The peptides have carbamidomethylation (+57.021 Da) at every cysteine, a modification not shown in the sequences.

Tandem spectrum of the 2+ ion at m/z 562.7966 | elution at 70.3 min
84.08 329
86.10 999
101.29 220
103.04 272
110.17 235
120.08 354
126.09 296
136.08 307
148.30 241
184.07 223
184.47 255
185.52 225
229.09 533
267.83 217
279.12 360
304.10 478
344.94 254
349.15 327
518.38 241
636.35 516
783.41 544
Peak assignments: {"y5": 636.35, "y6 +F": 783.41, "b2 +NN": 229.09, "immonium L/I": 86.10, "immonium F": 120.08}
Possible identities:
#1 NNLFSVQFR (probable)
Modifications: none | Calculated monoisotopic mass: 1123.5774 Da | Error: +1.1 ppm | From protein: Presequence protease, mitochondrial (Pitrm1, Q8K411) | Position in protein: 85-93 | Taxon: Mus musculus | Neutral mass: 1123.579 Da | Order not fixed by the main ion series: S5-R9

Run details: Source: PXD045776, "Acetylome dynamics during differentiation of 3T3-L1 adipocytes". Material from Mus musculus was analysed. Sample details: strain: 3T3-L1; material: differentiating adipocyte cells; extract: acetyl-lysine peptide immunoaffinity enrichment. The peptides come from proteins digested with trypsin. For these measurements the instrument was Q Exactive HF.